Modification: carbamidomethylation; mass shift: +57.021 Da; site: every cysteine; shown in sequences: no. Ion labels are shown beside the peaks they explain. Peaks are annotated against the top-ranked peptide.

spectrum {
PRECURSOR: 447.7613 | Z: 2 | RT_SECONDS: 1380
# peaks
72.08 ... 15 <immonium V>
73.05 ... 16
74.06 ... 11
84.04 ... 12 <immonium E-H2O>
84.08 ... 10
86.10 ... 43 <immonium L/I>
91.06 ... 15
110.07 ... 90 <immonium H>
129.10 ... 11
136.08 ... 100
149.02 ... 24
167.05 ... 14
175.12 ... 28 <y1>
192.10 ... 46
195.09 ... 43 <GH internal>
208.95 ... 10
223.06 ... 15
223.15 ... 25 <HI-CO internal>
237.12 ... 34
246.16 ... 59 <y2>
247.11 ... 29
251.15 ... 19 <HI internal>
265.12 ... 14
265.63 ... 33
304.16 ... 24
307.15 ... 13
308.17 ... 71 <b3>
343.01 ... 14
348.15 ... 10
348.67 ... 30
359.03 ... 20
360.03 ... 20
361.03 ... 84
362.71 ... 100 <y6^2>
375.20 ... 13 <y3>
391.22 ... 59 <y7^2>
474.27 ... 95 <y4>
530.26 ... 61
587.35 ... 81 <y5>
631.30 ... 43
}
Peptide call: IGHIVEAR
Match probability: 0.99
Modified residues: none; Calculated mass: 893.5083 Da; Precursor mass error: -0.3 ppm; Bonds covered: 7 of 7; Source protein: Pyridoxal 5'-phosphate synthase subunit PdxS (pdxS, A0ABN3ZF65); Location: 84-91; Organism: Bacillus atrophaeus; Observed mass: 893.508 Da

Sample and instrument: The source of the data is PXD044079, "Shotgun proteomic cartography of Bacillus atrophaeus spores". Source species: Bacillus atrophaeus ATCC 9372. Sample details: strain: ATCC 9372; material: spores; extract: SDS-PAGE single band, trypsin digest. The proteins had been digested by trypsin. Data acquired on Q Exactive HF.